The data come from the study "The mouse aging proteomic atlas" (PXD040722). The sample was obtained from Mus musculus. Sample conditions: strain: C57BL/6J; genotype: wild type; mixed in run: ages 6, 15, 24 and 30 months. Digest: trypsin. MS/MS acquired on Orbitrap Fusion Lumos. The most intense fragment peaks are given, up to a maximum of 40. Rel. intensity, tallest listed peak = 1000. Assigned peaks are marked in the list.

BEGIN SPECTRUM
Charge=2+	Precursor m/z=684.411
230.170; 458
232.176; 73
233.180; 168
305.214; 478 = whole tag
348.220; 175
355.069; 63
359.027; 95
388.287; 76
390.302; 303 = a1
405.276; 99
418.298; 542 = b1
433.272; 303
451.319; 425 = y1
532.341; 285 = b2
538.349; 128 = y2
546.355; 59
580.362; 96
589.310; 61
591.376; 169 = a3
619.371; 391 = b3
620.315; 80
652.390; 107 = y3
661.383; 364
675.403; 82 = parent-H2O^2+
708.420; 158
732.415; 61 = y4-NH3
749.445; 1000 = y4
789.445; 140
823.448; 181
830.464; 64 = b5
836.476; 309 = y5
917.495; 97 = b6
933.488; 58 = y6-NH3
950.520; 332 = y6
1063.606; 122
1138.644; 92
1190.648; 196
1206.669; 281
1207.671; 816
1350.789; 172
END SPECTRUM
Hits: {"[TMTpro]-INSPNSK[TMTpro]": "confident, 99%"}
Formula: C47[13C]14H104N12[15N]4O18 | Theoretical neutral mass: 1366.8066 Da | Intensity explained: 53% | Bonds covered: 6 of 6 | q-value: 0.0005 | Protein: Trifunctional enzyme subunit alpha, mitochondrial (Hadha, Q8BMS1) | Taxon: Mus musculus | Precursor neutral mass: 1366.807 Da